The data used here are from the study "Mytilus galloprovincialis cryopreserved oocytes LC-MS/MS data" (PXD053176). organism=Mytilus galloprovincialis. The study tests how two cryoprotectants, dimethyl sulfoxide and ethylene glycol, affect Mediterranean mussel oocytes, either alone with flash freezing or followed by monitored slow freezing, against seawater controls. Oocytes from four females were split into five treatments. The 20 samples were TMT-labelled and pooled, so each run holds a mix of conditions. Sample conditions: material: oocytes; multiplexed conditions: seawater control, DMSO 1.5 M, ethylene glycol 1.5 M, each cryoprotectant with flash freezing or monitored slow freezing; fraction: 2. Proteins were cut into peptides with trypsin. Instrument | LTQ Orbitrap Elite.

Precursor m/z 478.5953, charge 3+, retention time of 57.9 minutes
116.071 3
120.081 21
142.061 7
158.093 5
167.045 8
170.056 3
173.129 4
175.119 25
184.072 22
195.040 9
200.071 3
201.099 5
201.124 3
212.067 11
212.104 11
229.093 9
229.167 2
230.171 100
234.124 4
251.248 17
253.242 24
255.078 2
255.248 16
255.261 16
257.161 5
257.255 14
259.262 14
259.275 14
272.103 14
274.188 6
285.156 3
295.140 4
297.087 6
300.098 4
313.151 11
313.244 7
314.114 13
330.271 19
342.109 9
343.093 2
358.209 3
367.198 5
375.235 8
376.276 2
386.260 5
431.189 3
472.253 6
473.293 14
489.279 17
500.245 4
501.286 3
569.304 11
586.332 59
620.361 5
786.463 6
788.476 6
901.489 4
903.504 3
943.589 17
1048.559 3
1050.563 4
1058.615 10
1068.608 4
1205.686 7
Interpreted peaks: 175.119 is y1 +R, 274.188 is y2 +V, 375.235 is y3 +T, 489.279 is y4 +N, 586.332 is y5 +P, 943.589 is y6 +K(+229.16), 1058.615 is y7 +D, 1205.686 is y8 +F, 229.093 is b2 +NN, 158.093 is y1-NH3, 257.161 is y2-NH3, 358.209 is y3-NH3, 472.253 is y4-NH3, 569.304 is y5-NH3, 285.156 is y5-NH3++, 212.067 is b2-NH3, 201.099 is a2, 295.140 is int. PNT-H2O, 313.151 is int. PNT, 620.361 is int. FDK(+229.16), 120.081 is immonium F, 230.171 is tag ion
Top candidate: NNFDK(+229.16)PNTVR
Match probability: 99%
Formula: C59[13C]4H101N18[15N]O19 | Calculated mass: 1432.7626 Da | Error: +1.0 ppm | Cleavages seen: 8 of 9